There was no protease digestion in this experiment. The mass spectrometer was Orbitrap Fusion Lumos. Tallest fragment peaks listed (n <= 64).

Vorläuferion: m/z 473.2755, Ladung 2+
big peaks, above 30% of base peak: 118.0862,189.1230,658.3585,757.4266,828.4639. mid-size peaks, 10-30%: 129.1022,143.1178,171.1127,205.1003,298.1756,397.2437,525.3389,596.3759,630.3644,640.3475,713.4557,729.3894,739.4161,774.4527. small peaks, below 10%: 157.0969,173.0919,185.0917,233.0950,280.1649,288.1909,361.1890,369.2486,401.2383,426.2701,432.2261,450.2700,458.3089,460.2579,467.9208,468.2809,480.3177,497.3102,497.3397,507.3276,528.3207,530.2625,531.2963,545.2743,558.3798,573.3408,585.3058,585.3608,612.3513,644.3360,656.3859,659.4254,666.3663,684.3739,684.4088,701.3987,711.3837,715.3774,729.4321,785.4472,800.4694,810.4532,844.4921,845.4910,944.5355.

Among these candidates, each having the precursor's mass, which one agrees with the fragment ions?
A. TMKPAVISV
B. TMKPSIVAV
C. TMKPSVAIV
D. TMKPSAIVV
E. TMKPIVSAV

Answer: B

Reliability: 99%
Ion assignments:
* 658.36 = b6
* 757.43 = b7
* 189.12 = y2
* 828.46 = b8
* 118.09 = y1
* 630.36 = a6
* 713.46 = y7
* 397.24 = int PSIV
* 739.42 = b7-H2O
* 640.35 = b6-H2O
* 171.11 = y2-H2O
* 205.10 = a2
* 298.18 = int PSI
* 729.43 = a7
* 426.27 = int KPSI
* 157.10 = int PS-CO
* 810.45 = b8-H2O
* 800.47 = a8
* 468.28 = int PSIVA
* 233.10 = b2
* 545.27 = b5
* 280.16 = int PSI-H2O
* 361.19 = b3
* 585.36 = y6
* 844.49 = y8
* 185.09 = int PS
* 288.19 = y3